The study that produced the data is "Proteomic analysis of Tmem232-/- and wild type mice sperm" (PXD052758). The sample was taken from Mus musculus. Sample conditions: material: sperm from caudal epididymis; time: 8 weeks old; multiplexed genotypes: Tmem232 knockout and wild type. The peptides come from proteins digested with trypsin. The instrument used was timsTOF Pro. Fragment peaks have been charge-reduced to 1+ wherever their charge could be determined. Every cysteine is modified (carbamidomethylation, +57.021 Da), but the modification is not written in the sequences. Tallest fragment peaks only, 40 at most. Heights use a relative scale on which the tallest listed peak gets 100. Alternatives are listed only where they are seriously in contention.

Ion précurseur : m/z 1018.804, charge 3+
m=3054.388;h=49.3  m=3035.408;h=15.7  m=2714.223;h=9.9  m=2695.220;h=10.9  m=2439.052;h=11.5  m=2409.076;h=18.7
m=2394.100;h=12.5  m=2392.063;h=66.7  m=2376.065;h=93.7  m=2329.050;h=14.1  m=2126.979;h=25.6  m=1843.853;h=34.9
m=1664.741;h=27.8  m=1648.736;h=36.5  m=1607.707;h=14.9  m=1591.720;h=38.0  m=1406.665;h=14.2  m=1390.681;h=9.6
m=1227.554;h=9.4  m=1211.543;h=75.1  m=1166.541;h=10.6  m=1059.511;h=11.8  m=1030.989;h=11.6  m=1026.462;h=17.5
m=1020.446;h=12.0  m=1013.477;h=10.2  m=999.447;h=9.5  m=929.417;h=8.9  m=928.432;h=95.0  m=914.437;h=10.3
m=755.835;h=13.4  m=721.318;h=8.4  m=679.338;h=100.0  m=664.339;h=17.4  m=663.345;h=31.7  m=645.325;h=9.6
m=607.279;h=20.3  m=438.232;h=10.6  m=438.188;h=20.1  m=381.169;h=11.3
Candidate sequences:
1. GLP(+15.99)GPP(+15.99)GAPGPQGFQGPP(+15.99)GEPGEPGGSGP(+15.99)MGPR	very low
2. GLP(+15.99)GPP(+15.99)GAPGPQGFQGPPGEP(+15.99)GEP(+15.99)GGSGPMGPR	very low
Peak identities under the best match:
- b8, 679.338
- y10, 928.432
- y25, 2376.065
- y13, 1211.543
- parent, 3054.388
- b20, 1843.853
- y18, 1664.741
- b23, 2126.979
- y17, 1607.707
- y16 2+, 755.835
- b5, 438.232
- y29, 2714.223
- b15, 1390.681